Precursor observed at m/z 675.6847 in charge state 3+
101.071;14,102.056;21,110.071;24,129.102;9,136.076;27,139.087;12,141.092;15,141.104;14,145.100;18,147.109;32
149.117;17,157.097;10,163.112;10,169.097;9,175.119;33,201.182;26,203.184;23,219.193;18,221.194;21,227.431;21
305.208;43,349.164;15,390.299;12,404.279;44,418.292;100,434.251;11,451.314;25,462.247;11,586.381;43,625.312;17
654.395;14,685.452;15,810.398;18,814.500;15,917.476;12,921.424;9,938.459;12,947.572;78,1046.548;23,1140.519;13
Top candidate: [iTRAQ8plex]-LPAVEASDQGQYLC[Propionamide]R (strong)
Modifications: an iTRAQ 8-plex tag on the N-terminus and propionamide on C14
Molecular formula: C80[13C]7H141N24[15N]O28S
Calculated monoisotopic mass: 2024.0304 Da
Precursor error: +0.9 ppm
Matched intensity: 41%
Measured neutral mass: 2024.032 Da
Order not fixed by the main ion series: P2-A3, S7-D8, G10-Q11
Peak assignments: 175.12 -> y1, 349.16 -> y2, 462.25 -> y3, 625.31 -> y4, 810.40 -> y6, 938.46 -> y7, 1140.52 -> y9, 418.29 -> b1, 586.38 -> b3, 685.45 -> b4, 814.50 -> b5, 921.42 -> y7-NH3, 390.30 -> a1, 101.07 -> Q immonium, 102.06 -> E immonium, 136.08 -> Y immonium

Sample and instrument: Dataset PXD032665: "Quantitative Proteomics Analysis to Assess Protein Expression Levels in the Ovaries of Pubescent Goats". Derived from Capra hircus. The sample: strain: Anhui white goat; material: ovary; itraq mix: prepubertal and pubertal ovaries. Cleaved with trypsin. Spectra were acquired on Q Exactive HF.